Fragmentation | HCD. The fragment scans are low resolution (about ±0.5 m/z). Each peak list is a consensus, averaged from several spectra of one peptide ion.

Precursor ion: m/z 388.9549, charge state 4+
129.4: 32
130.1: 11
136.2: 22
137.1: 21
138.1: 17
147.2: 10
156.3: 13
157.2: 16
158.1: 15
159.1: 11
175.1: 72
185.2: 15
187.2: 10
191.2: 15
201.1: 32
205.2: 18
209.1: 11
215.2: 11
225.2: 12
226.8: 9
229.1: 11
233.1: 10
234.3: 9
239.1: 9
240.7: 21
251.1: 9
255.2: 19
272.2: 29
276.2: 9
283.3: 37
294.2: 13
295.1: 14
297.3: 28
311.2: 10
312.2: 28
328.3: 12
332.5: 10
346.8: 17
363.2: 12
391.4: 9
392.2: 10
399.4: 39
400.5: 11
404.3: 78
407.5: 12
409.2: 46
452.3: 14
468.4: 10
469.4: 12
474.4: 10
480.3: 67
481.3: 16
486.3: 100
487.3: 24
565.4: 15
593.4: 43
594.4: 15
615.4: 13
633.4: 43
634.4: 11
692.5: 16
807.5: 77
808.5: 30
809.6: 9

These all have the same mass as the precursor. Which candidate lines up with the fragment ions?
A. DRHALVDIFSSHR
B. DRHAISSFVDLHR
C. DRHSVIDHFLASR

A, namely DRHALVDIFSSHR. The b and y ion matches total 19 for A, 12 for B and 10 for C.

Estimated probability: 99%
Fragment ions:
- y4, 486.3
- b7^2, 404.3
- b7, 807.5
- y1, 175.1
- b4, 480.3
- b3, 409.2
- y5, 633.4
- b5, 593.4
- y3, 399.4
- b7 isotope, 808.5
- b2, 272.2
- y2, 312.2
- b5^2, 297.3
- y4 isotope, 487.3
- b4^2, 240.7
- b2-NH3, 255.2
- b3^2, 205.2
- b6^2, 346.8
- b4 isotope, 481.3
- b6, 692.5
- b5 isotope, 594.4
- a5, 565.4
- y5-H2O, 615.4
- y5 isotope, 634.4
- y3 isotope, 400.5
- b3-NH3, 392.2